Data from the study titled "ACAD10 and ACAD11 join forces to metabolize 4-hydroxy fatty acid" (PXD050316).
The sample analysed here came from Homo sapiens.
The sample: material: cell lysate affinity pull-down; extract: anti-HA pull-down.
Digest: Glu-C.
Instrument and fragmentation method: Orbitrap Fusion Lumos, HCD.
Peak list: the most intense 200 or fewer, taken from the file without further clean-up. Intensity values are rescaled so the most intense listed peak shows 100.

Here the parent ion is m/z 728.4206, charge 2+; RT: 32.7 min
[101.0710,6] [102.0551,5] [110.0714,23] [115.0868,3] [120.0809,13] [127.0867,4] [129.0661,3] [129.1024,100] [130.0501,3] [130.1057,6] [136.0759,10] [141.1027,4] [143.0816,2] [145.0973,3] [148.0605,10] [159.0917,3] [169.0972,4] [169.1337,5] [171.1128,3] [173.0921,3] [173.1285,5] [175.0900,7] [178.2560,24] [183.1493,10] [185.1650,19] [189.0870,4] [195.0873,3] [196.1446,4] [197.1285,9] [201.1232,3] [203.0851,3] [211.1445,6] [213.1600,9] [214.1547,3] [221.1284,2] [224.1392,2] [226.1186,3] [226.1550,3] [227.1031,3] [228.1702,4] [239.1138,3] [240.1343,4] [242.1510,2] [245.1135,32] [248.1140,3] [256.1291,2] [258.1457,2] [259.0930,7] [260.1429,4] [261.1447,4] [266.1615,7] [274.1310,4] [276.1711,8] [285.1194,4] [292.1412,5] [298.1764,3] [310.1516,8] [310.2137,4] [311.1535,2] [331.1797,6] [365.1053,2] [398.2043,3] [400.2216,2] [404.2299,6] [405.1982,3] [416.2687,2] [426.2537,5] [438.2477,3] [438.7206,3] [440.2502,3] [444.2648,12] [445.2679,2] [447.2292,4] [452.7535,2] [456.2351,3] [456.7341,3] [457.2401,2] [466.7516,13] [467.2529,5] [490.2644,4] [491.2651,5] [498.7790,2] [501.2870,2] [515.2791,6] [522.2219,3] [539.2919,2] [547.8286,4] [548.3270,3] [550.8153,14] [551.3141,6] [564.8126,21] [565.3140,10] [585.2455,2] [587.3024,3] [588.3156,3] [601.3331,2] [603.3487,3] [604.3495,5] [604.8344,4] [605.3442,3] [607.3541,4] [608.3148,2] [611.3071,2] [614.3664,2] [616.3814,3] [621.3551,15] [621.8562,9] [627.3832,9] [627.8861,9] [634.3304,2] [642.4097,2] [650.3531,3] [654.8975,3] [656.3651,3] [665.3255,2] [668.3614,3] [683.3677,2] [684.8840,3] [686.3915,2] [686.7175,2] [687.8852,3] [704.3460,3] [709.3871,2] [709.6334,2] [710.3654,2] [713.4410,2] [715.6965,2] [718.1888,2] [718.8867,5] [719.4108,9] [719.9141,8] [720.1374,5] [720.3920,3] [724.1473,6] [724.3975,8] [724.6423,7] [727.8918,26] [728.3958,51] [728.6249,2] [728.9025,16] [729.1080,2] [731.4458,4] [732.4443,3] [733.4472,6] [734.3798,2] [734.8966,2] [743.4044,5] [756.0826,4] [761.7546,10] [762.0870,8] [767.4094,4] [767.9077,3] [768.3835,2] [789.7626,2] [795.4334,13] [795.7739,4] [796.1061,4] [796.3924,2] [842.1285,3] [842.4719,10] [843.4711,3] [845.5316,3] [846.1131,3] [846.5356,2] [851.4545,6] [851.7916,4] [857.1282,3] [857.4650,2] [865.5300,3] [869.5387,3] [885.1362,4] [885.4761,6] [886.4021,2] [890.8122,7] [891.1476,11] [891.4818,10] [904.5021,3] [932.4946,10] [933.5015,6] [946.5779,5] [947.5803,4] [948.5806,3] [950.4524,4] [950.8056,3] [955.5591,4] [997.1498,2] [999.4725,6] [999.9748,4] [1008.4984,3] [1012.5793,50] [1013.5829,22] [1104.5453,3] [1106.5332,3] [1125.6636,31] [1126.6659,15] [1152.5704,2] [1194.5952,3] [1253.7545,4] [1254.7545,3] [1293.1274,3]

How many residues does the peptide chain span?
A total of 14 residues.

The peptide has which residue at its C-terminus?
E = glutamate.

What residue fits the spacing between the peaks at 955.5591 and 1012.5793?
Subtraction gives 57.0202, which matches the residue mass of glycine (G) (57.0215).

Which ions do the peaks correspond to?
148.0605: y(1)+ +E
587.3024: y(6)+
743.4044: y(7)+ +R
842.4719: y(8)+ +V
955.5591: y(9)+ +L
1012.5793: y(10)+ +G
1125.6636: y(11)+ +I
1253.7545: y(12)+ +K
627.3832: y(12)++
203.0851: b(2)+ +AM
331.1797: b(3)+ +K
444.2648: b(4)+ +I
501.2870: b(5)+ +G
614.3664: b(6)+ +L
713.4410: b(7)+ +V
869.5387: b(8)+ +R
654.8975: b(13)++
130.0501: y(1)-H2O+
426.2537: b(4)-H2O+
175.0900: a(2)+
416.2687: a(4)+
719.4108: p-H2O++
102.0551: Imm-E
445.2679: b(4)+ M+1
627.8861: y(12)++ M+1
719.9141: p-H2O++ M+1
843.4711: y(8)+ M+1
1013.5829: y(10)+ M+1
1126.6659: y(11)+ M+1
1254.7545: y(12)+ M+1

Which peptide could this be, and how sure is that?
#1 AMKIGLVRPGTALE, near certain

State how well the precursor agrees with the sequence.
Calculated m/z: 728.4212; error: -0.9 ppm.

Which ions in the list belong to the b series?
b2, b3, b4, b5, b6, b7, b8 and b13.

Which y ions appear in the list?
y1, y6, y7, y8, y9, y10, y11 and y12.

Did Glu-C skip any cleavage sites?
No.